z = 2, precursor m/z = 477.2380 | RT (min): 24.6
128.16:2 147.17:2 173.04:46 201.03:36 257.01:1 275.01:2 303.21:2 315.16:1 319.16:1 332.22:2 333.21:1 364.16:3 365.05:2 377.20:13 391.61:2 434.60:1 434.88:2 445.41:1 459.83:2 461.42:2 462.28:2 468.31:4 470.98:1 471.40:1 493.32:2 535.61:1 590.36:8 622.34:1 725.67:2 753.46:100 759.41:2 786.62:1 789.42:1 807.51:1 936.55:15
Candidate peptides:
1. SIYEEGQK: secure
Elemental formula: C41H64N10O16
Monoisotopic mass: 952.4502 Da
Mass error: +11.8 ppm
Source protein: Chaperonin GroEL (groL, A0A975BD65)
Order taken from the database: S1-I2, G6-Q7
Interpreted peaks:
y1	147.17
a2	173.04
b2	201.03
y3	332.22
b3	364.16
y6^2+	377.20
parent-H2O^2+	468.31
y5	590.36
y6	753.46

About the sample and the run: Sample from Desulfonema limicola str. Jadebusen. Proteins were subjected to digestion with trypsin. Acquisition instrument: Bruker Daltonics amaZon series. Expect fragment mass errors of up to 0.5 m/z.